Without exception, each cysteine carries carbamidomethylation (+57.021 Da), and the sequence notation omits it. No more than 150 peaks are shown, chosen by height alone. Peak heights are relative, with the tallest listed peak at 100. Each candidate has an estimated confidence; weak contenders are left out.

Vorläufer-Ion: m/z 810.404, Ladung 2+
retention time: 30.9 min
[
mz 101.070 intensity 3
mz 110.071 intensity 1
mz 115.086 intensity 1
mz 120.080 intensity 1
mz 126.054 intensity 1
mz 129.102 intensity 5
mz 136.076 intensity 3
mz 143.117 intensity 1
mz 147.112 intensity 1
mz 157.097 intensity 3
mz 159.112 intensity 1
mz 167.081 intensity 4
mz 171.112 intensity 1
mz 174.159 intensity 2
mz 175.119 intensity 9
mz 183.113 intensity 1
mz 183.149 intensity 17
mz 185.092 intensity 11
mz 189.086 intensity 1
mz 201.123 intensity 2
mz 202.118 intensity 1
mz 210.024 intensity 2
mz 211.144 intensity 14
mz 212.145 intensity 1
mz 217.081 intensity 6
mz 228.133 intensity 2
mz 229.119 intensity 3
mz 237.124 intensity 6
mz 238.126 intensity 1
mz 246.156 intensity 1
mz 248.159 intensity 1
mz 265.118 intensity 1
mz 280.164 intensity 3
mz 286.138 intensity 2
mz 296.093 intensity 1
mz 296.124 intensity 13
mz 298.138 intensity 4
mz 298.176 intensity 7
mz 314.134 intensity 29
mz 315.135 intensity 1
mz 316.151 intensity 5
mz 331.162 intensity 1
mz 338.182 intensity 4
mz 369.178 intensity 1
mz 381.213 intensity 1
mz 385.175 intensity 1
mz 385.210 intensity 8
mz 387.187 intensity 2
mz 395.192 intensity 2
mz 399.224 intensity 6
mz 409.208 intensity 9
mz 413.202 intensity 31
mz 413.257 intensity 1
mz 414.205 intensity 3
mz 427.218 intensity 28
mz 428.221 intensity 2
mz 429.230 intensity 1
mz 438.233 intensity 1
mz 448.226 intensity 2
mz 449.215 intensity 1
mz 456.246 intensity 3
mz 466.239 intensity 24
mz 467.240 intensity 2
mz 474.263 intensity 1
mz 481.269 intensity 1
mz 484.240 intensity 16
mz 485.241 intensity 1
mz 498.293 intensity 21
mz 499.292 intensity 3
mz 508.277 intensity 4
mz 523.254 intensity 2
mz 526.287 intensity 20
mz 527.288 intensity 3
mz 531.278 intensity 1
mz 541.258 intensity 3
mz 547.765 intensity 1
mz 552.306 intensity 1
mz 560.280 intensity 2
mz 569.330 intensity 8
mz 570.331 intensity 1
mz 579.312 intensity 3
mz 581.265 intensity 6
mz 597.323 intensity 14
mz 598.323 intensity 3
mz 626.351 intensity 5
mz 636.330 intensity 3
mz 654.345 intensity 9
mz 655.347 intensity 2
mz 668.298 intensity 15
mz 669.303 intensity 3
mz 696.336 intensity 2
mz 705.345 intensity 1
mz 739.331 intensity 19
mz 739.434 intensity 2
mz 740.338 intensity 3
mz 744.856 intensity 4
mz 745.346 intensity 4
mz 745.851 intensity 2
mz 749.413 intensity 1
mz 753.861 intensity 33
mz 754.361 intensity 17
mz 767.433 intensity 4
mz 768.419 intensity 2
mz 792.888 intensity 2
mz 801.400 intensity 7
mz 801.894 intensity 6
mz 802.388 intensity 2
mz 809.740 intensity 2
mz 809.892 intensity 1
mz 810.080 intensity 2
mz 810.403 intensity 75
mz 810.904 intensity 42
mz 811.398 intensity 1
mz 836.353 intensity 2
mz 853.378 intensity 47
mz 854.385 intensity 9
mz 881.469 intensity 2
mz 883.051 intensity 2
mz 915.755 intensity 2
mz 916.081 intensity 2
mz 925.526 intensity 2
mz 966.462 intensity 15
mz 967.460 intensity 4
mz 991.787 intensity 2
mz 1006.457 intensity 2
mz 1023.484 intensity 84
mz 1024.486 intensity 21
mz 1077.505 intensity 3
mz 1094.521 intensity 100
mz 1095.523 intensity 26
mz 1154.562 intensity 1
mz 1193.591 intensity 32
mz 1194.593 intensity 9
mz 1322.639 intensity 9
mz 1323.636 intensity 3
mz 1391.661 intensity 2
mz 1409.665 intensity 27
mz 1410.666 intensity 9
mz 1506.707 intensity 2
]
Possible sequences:
1. LPSEVAGLNASDQYR (prob. 0.99)
Backbone bonds with an ion: 14 of 14 | Protein: NLI interacting factor family phosphatase (TGRH88_036460, A0A7J6K769) | Residues: 2055-2069 | Species: Toxoplasma gondii
Explained peaks: y1 (175.119), y2 (338.182), y3 (466.239), y4 (581.265), y5 (668.298), y6 (739.331), y7 (853.378), y8 (966.462), y9 (1023.484), y10 (1094.521), y10(2+) (547.765), y11 (1193.591), y12 (1322.639), y13 (1409.665), y14 (1506.707), y14(2+) (753.861), b2 (211.144), b3 (298.176), b4 (427.218), b5 (526.287), b6 (597.323), b7 (654.345), b8 (767.433), b9 (881.469), b12 (1154.562), y3-18 (448.226), y3-17 (449.215), y7-17 (836.353), y9-17 (1006.457), y13-18 (1391.661), y13-18(2+) (696.336), y14-18(2+) (744.856), y14-17(2+) (745.346), b3-18 (280.164), b4-18 (409.208), b5-18 (508.277), b6-18 (579.312), b7-18 (636.330), b8-18 (749.413), a2 (183.149), a4 (399.224), a5 (498.293), a6 (569.330), a7 (626.351), a8 (739.434), precursor-18(2+) (801.400), precursor(2+) (810.403), int VA-28 (143.117), int PS-28 (157.097), int PS-18 (167.081), int VA (171.112), int PS (185.092), int SE-28 (189.086), int EV-28 (201.123), int SE (217.081), int LN (228.133), int EV (229.119), int PSE-18 (296.124), int SEV-18 (298.138), int PSE (314.134), int SEV (316.151), int SEVA (387.187), int PSEV (413.202), int PSEVA (484.240), int PSEVAG (541.258), immonium Q (101.070), immonium Y (136.076), b2 M+1 (212.145), int PSE M+1 (315.135), int PSEV M+1 (414.205), b4 M+1 (428.221), y3 M+1 (467.240), int PSEVA M+1 (485.241), a5 M+1 (499.292), b5 M+1 (527.288), a6 M+1 (570.331), b6 M+1 (598.323), b7 M+1 (655.347), y5 M+1 (669.303), y6 M+1 (740.338), y14-17(2+) M+1 (745.851), y14(2+) M+1 (754.361), precursor(2+) M+1 (810.904), precursor(2+) M+2 (811.398), y7 M+1 (854.385), y8 M+1 (967.460), y9 M+1 (1024.486), y10 M+1 (1095.523), y11 M+1 (1194.593), y12 M+1 (1323.636), y13 M+1 (1410.666)

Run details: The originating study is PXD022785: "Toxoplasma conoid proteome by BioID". Organism: Toxoplasma gondii RH. Recorded for this sample: strain: RH Δku80 TATi; material: tachyzoites; treatment: biotin; dose: 150 µM; time: 24 h; medium: ED1 medium in human foreskin fibroblasts; extract: streptavidin pulldown. Cleaved with trypsin. Instrument of acquisition: Q Exactive.